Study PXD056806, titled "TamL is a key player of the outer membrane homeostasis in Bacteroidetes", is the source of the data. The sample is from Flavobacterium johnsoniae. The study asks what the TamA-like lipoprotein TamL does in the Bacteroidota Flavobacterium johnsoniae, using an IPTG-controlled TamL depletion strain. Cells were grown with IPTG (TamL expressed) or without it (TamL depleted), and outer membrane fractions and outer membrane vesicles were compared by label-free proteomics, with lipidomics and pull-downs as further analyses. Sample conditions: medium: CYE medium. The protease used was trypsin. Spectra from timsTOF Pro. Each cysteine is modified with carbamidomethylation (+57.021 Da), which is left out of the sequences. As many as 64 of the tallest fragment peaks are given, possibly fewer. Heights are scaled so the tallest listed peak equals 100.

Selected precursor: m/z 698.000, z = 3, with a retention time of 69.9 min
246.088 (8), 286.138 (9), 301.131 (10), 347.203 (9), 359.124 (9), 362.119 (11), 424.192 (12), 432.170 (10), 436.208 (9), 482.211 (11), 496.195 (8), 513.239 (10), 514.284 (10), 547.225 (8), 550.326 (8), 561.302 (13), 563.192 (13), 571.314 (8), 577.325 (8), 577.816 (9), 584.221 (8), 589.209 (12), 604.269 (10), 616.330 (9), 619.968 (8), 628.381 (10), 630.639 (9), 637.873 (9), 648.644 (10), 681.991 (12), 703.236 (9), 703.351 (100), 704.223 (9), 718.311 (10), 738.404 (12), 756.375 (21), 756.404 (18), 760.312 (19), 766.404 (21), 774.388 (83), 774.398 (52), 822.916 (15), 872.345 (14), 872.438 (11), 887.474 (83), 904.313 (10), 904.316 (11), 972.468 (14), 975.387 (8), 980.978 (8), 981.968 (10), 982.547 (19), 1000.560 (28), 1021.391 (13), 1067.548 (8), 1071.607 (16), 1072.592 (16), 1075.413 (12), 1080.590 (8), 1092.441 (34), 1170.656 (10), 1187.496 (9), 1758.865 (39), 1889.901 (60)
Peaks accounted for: y7+ (703.351) | y8+ +A (774.388) | y9+ +I (887.474) | y10+ +L (1000.560) | y11+ +A (1071.607) | y12+ +V (1170.656) | y16++ (822.916) | y17+ +N (1758.865) | y18+ +M (1889.901) | y18+++ (630.639) | y19++ +A (980.978) | b5+ (563.192) | b9+ (1021.391) | b10+ +A (1092.441) | y8-H2O+ (756.375) | y10-H2O+ (982.547) | y12-NH3++ (577.325) | y15-H2O++ (756.404) | y19-NH3++ (972.468) | b8-H2O+ (904.316) | b10-NH3+ (1075.413) | b11-H2O+ (1187.496) | internal MN (246.088)
Leading candidate: MAMNDEETVALIAGGHTFGK
Posterior probability: 0.99
Mods: none
Theoretical neutral mass: 2090.9765 Da
Share of listed intensity explained: 57%
Backbone bonds with an ion: 11 of 19
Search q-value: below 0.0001
Precursor neutral mass: 2090.978 Da
Residues the ladder does not order: E6-T8, G14-K20